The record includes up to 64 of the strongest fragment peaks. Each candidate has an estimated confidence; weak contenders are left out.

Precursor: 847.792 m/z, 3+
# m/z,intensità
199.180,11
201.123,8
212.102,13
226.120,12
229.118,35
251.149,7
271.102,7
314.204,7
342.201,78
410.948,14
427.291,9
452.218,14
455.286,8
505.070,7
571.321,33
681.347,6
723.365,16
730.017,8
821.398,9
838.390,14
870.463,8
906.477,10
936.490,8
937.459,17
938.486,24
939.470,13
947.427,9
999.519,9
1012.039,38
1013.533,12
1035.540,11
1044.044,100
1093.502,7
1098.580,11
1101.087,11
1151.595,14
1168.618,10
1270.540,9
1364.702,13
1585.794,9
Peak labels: 452.218 [y4]; 723.365 [y7 +TGI]; 838.390 [y8 +D]; 937.459 [y9 +V]; 1151.595 [y11 +TL]; 938.486 [y17++]; 1044.044 [y19++ +PN]; 229.118 [b2 +ID]; 342.201 [b3 +I]; 455.286 [b4 +I]; 1012.039 [y19-CH4SO++]; 1035.540 [y19-NH3++]; 201.123 [a2]; 314.204 [a3]; 427.291 [a4]; 212.102 [int. PN]; 226.120 [int. PQ]
Candidates:
1. IDIIPNPQERTLTLVDTGIGM(+15.99)TK - 90%
Modified residues: oxidation on M21; Chemical formula: C110H189N29O37S; Backbone bonds with an ion: 9 of 22; Source protein: Heat shock protein HSP 90-beta (Hsp90ab1, P11499); Protein positions: 73-95; Taxon: Mus musculus; Measured neutral mass: 2540.354 Da; Stretches of unproven order: I1-D2, P5-N6, P7-L12, T13-L14, T17-I19, G20-K23

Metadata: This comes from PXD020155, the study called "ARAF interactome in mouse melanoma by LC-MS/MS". Taxon: Mus musculus. Sample conditions: strain: NRAS-mutated mouse melanoma cells; material: cultured melanoma cells; medium: HAM F-12 with 10% fetal bovine serum; extract: anti-ARAF immunoprecipitation, on-bead tryptic digest. The protease here was trypsin. Spectra were acquired by HCD fragmentation; the instrument was Q Exactive HF-X.